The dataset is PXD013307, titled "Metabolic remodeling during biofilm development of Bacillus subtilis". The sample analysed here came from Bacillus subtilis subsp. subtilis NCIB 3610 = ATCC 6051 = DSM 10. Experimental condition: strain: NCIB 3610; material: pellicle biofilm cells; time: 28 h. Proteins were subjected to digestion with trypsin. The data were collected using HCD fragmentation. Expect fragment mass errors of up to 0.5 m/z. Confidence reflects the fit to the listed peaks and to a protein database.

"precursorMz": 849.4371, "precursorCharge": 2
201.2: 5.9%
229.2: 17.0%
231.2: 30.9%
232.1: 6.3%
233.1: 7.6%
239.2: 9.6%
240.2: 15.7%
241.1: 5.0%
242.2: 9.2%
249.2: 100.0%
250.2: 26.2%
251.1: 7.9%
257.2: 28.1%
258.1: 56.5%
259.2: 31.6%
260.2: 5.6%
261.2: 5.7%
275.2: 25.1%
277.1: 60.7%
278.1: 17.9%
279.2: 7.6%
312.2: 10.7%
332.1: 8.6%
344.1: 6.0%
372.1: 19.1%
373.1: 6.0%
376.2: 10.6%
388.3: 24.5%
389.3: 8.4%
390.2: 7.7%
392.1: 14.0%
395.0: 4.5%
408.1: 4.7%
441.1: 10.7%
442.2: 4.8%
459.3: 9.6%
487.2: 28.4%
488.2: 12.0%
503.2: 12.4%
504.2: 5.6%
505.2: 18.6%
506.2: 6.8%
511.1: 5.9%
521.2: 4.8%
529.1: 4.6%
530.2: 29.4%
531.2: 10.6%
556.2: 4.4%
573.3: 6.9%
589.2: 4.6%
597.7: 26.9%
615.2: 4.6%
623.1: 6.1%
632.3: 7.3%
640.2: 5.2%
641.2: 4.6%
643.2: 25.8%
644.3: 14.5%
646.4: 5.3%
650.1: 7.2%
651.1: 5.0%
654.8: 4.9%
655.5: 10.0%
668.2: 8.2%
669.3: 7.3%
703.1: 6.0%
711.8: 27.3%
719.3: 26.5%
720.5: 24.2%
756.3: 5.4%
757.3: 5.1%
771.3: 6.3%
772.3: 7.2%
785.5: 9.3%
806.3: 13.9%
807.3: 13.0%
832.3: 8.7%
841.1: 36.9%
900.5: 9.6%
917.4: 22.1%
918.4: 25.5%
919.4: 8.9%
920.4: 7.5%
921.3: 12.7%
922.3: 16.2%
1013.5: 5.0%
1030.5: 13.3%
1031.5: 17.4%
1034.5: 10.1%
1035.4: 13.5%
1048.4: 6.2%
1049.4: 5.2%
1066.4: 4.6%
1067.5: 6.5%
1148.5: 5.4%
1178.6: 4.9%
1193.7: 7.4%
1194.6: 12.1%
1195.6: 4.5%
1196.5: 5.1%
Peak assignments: 249.2 [a2], 257.2 [y2-H2O], 258.1 [y2-NH3], 275.2 [y2], 277.1 [b2], 372.1 [b3-H2O], 388.3 [y3], 389.3 [y3 iso1], 459.3 [y7++], 487.2 [b4-H2O], 488.2 [b4-H2O iso1], 503.2 [y4], 504.2 [y4 iso1], 505.2 [b4], 506.2 [b4 iso1], 615.2 [y5-NH3], 632.3 [y5], 640.2 [a5], 654.8 [y10++], 668.2 [b5], 719.3 [y6], 900.5 [y7-NH3], 917.4 [y7], 1013.5 [y8-NH3], 1030.5 [y8], 1066.4 [b8], 1178.6 [b9-NH3], 1193.7 [y9], 1195.6 [b9]
Suggested sequence: EFLDYLK[+70.0419]SEDIQK
Reliability: good, 90%
Modified residues: butyrylation on K7
Theoretical neutral mass: 1696.8560 Da
Mass error: +2.2 ppm
Matched intensity: 41%
Cleavages seen: 10 of 12
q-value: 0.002
Source protein: Phosphate-binding protein PstS (pstS, P46338)
Position in protein: 263-275
Protein's organism: Bacillus subtilis
Residues whose order the peaks leave open: E1-F2, Q12-K13